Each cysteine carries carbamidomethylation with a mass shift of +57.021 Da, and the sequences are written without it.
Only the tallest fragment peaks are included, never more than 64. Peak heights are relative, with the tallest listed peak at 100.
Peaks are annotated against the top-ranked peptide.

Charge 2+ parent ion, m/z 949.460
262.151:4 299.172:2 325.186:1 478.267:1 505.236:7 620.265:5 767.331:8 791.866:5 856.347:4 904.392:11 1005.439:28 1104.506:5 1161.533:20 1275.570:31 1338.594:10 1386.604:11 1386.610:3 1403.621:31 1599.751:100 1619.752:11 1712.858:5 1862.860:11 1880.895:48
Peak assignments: y2+ +SR 262.151 | y5+ +AGD 505.236 | y6+ +D 620.265 | y7+ +F 767.331 | y8+ +H 904.392 | y9+ +T 1005.439 | y10+ +V 1104.506 | y11+ +G 1161.533 | y12+ +N 1275.570 | y13+ +Q 1403.621 | y15+ +PV 1599.751 | b3+ +QGL 299.172 | y13-NH3+ 1386.604 | y15-NH3++ 791.866 | b5-NH3+ 478.267 | b16-NH3+ 1619.752 | int(PVQ) 325.186
Peptide call: QGLPVQNGVTHFDAGDSR
Chance of being right: 0.99
Theoretical neutral mass: 1896.9078 Da
Precursor neutral mass: 1896.905 Da
Residues whose order the peaks leave open: Q1-L3, P4-V5, A14-D16, S17-R18

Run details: The sample derives from Physcomitrium patens. Protease used: trypsin. Instrument of acquisition: LTQ Orbitrap Velos.